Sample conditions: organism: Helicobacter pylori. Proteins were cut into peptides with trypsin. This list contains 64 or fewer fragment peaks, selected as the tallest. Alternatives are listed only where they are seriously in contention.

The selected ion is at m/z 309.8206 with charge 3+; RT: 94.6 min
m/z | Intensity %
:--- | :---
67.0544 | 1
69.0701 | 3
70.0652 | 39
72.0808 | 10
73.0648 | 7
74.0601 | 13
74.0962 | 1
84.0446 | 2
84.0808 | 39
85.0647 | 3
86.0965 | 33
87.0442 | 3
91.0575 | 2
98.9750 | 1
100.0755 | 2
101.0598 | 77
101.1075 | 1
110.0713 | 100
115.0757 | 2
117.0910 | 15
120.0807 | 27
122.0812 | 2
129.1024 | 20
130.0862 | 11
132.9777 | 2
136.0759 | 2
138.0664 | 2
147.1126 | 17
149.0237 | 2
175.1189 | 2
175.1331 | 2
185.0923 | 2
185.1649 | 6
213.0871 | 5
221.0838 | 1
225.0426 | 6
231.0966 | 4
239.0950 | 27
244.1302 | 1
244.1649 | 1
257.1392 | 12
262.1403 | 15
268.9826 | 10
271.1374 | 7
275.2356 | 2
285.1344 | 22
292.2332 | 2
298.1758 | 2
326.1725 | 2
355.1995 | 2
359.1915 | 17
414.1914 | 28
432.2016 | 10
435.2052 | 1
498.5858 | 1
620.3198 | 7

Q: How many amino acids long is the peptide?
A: 7 residues in total.

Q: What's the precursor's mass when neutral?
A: 926.440 Da. Working: subtract the proton mass 1.00728 from the m/z, then multiply by 3.

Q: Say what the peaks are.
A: 147.1126: y1 | 74.0601: y1²⁺ | 262.1403: y2 | 359.1915: y3 | 285.1344: b2 | 432.2016: b3 | 129.1024: y1-H2O | 130.0862: y1-NH3 | 244.1302: y2-H2O | 414.1914: b3-H2O | 257.1392: a2 | 185.0923: PD-CO internal | 213.0871: PD internal | 70.0652: imm(P) | 84.0808: imm(K-NH3) | 101.1075: imm(K) | 110.0713: imm(H) | 120.0807: imm(F)

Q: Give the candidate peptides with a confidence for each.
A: HFFHPDK
Probability: 90%

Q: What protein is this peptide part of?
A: Outer membrane protein (EGM89_05760, A0AB74KM32, Helicobacter pylori), residues 101 to 107; number of other genes with the same peptide: 33.

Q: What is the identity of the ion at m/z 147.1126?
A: The ion y1 gives the peak at m/z 147.1126; it corresponds to the last residue (K), charge 1+.